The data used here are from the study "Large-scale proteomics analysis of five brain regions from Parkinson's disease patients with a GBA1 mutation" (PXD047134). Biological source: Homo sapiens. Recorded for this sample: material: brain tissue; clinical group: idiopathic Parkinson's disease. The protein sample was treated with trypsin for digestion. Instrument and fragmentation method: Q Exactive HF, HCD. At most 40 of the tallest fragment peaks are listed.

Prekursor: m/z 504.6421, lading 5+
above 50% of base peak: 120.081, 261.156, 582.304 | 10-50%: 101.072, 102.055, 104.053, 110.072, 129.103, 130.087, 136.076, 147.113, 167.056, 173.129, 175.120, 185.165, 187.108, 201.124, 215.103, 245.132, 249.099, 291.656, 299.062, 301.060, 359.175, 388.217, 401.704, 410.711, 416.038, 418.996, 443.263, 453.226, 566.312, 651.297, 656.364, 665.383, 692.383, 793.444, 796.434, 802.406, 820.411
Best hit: QHYESGAASFHSLSLHMQDFVK
Assignment confidence: 0.60
Other possibilities: something else 0.40
Measured neutral mass: 2518.174 Da
Peak annotations: 101.072 a1 | 102.055 immonium E | 104.053 immonium M | 110.072 immonium H | 120.081 immonium F | 129.103 y1-H2O | 130.087 y1-NH3 | 136.076 immonium Y | 147.113 y1 | 249.099 b2-NH3